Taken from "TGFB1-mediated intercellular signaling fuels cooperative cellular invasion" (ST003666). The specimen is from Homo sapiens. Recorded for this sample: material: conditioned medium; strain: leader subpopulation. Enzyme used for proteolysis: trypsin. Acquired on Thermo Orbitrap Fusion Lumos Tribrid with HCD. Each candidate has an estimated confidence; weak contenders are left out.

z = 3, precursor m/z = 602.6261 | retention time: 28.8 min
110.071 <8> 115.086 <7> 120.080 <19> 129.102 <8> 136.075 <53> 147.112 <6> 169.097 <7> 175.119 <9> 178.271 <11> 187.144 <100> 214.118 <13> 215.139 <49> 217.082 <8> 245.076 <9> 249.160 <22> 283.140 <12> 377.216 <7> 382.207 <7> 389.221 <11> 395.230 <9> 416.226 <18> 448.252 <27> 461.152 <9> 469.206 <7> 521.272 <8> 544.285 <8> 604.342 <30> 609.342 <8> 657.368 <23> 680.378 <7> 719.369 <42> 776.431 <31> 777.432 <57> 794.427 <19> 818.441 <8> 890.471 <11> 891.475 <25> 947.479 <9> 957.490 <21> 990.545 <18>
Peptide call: AAGTEGPFQEVDGVATTR
Match confidence: probable
PTMs: none | Molecular formula: C76H120N22O29 | Monoisotopic mass: 1804.8592 Da | Bonds covered: 7 of 17 | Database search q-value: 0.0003 | Protein's organism: Homo sapiens
Assigned peaks:
115.086  a2+
120.080  F immonium
175.119  y1+
283.140  b4-H2O+
377.216  y3+
448.252  y4+
469.206  b6-H2O+
604.342  y6+
719.369  y7+
818.441  y8+
947.479  y9+
Probable second peptide in the scan: YLDEDTIYHLQPSGR (3+, m/z 602.96): y4+ 416.226, y5+ 544.285, y6+ 657.368, y7+ 794.427, y8+ 957.490